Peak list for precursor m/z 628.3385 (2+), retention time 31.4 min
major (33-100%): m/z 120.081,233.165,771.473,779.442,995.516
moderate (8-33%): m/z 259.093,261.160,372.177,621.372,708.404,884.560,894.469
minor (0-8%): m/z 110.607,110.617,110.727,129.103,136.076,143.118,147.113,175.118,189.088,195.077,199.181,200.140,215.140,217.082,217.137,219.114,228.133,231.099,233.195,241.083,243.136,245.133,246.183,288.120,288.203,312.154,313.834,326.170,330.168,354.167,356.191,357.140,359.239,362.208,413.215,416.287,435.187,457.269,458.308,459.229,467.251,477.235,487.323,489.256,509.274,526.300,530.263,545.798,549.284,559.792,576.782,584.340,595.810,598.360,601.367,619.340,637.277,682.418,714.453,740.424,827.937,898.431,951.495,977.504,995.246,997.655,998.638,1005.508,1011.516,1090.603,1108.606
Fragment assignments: 175.12 -> y(1) +R | 288.20 -> y(2) +L | 359.24 -> y(3) +A | 458.31 -> y(4) +V | 621.37 -> y(5) +Y | 708.40 -> y(6) +S | 779.44 -> y(7) +A | 894.47 -> y(8) +D | 995.52 -> y(9) +T | 1108.61 -> y(10) +L | 261.16 -> b(2) +FL | 362.21 -> b(3) +T | 477.24 -> b(4) +D | 977.50 -> y(9)-H2O | 489.26 -> y(9)-H2O++ | 545.80 -> y(10)-H2O++ | 459.23 -> b(4)-H2O | 530.26 -> b(5)-H2O | 233.17 -> a(2) | 189.09 -> int TD-CO | 215.14 -> int LT | 217.08 -> int TD | 288.12 -> int TDA | 312.15 -> int LTD-H2O | 330.17 -> int LTD | 120.08 -> F immonium | 136.08 -> Y immonium
Best hit: FLTDASYVALR (0.99)
Calculated mass: 1254.6608 Da | Precursor error: +1.3 ppm | Matched intensity: 68% | Bond coverage: 10 of 10 | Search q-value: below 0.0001 | Protein match: TonB-dependent receptor plug (Celly_0671, F0RBA3) | Position in protein: 967-977 | Protein's organism: Cellulophaga lytica
Likely co-fragmented peptide: EELIGINAGIVK (2+), giving 147.11 -> y(1) | 246.18 -> y(2) | 259.09 -> b(2) | 372.18 -> b(3) | 416.29 -> y(4) | 487.32 -> y(5) | 601.37 -> y(6) | 714.45 -> y(7) | 771.47 -> y(8) | 884.56 -> y(9)

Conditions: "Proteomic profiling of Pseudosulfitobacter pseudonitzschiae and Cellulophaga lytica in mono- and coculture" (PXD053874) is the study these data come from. Species listed for the study: Cellulophaga lytica and Pseudosulfitobacter pseudonitzschiae. Protein cleavage by trypsin. Setup: Orbitrap Exploris 480, HCD.